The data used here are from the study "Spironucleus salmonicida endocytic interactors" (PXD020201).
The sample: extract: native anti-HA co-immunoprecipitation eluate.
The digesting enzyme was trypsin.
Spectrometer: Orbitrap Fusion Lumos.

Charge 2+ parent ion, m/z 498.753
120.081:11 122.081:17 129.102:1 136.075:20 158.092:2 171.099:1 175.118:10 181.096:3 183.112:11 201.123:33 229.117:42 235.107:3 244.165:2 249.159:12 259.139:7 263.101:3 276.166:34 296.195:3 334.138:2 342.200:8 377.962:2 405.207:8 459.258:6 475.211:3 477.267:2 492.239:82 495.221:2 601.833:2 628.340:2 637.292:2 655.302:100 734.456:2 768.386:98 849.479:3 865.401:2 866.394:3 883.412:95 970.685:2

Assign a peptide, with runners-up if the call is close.
IDLYSETR
Probability: 99%

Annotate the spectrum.
- y1, 175.118
- y2, 276.166
- y3, 405.207
- y4, 492.239
- y5, 655.302
- y6, 768.386
- y7, 883.412
- b2, 229.117
- b3, 342.200
- y1-NH3, 158.092
- y2-NH3, 259.139
- y4-NH3, 475.211
- y5-H2O, 637.292
- y7-H2O, 865.401
- a2, 201.123
- imm Y, 136.075

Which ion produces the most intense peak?
m/z 655.302 represents y5, namely the last 5 residues (YSETR), charge 1+.

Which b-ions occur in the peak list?
b2 and b3.

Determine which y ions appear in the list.
y1, y2, y3, y4, y5, y6 and y7.

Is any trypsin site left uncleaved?
No, none.